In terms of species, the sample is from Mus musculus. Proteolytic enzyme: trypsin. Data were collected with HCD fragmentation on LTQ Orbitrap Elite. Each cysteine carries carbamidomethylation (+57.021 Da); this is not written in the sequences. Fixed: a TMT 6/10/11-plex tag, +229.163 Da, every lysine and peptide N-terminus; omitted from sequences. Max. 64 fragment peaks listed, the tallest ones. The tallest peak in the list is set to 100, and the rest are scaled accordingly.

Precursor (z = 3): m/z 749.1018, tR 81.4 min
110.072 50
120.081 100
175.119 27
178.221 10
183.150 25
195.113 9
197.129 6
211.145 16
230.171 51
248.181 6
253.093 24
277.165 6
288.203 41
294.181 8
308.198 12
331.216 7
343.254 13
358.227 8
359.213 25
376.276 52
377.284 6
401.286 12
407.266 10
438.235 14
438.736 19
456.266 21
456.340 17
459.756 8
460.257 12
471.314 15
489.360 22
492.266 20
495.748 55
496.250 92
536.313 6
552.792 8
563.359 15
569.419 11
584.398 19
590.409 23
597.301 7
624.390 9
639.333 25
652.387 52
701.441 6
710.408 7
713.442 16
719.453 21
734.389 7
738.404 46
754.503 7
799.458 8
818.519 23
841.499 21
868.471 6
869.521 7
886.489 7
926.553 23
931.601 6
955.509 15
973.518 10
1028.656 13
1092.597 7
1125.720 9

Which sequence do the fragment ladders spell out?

A precursor at m/z 749.1018 with charge 3+ means a neutral mass of 2244.284 Da.

Starting from water plus a proton (19.018), the y series reads from the C-terminus:
y1 376.276: +357.258 = K(+229.16)
y2 489.360: +113.084 = L/I
y3 590.409: +101.049 = T
y4 719.453: +129.044 = E
y5 818.519: +99.066 = V
y6 931.601: +113.082 = L/I
y7 1028.656: +97.055 = P
Taking the last y ion from MH+ leaves 1216.63 = unidentified residues

With a proton (1.007) as the starting point, the b ladder from the N-terminus reads:
b1 359.213: +358.206 = E with the terminal +229.16
b2 456.266: +97.053 = P
b4 652.387: +196.121 = a gap (could be P + V, in either order)
b5 799.458: +147.071 = F
b6 886.489: +87.031 = S
b7 973.518: +87.029 = S

Across the two ladders, b 973.518 to the complement of y 1028.656: 244.12 = a gap (could be F + P, or L/I + M, in either order)

These steps get as far as EP[196.121]FSS[244.12]PLVETLK, leaving the gaps open. L stands for leucine or isoleucine, which have the same mass.

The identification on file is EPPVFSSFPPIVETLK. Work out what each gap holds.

- PV: calculated 196.121, observed 196.121
- FP: calculated 244.121, observed 244.12
Whole peptide: calculated 2244.281 Da, measured 2244.284.

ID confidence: 0.99
Peak assignments: {"imm F": 120.08, "whole tag": 230.17, "internal PPV": 294.18, "internal PPI": 308.20, "a1": 331.22, "b1": 359.21, "y1": 376.28, "internal PPIV": 407.27, "b2": 456.27, "y2": 489.36, "y8 2+": 563.36, "y3": 590.41, "a4": 624.39, "b4": 652.39, "y4-H2O": 701.44, "y4": 719.45, "b5": 799.46, "y5": 818.52, "b6-H2O": 868.47, "b6": 886.49, "y6": 931.60, "b7-H2O": 955.51, "b7": 973.52, "y7": 1028.66}